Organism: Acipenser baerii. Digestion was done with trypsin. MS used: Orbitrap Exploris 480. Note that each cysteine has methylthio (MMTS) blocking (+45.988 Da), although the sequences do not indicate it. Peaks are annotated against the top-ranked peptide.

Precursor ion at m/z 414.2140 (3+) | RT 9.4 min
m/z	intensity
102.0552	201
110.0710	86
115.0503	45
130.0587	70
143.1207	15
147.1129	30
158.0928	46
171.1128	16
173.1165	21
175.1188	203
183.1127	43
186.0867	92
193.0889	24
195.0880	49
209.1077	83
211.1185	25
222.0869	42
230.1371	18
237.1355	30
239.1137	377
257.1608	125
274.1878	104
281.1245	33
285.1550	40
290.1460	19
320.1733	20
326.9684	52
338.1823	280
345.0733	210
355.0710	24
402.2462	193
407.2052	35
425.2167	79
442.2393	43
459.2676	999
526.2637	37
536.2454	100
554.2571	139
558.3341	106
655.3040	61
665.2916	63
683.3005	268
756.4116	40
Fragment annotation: 175.1188 (y1), 274.1878 (y2), 173.1165 (y3²⁺), 402.2462 (y4), 459.2676 (y5), 230.1371 (y5²⁺), 558.3341 (y6), 239.1137 (b2), 338.1823 (b3), 425.2167 (b4), 554.2571 (b5), 683.3005 (b6), 158.0928 (y1-NH3), 257.1608 (y2-NH3), 442.2393 (y5-NH3), 320.1733 (b3-H2O), 407.2052 (b4-H2O), 536.2454 (b5-H2O), 665.2916 (b6-H2O), 211.1185 (a2), 526.2637 (a5), 655.3040 (a6), 115.0503 (int. GG), 171.1128 (int. AV), 186.0867 (int. GGA), 237.1355 (int. HV), 285.1550 (int. VGGA), 102.0552 (imm(E)), 110.0710 (imm(H))
Interpretation: THVSEEVGGAVR (prob. 99%)
Mods: none; Formula: C51H85N17O19; Theoretical neutral mass: 1239.6208 Da; Intensity explained: 84%; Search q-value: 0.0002; Measured neutral mass: 1239.620 Da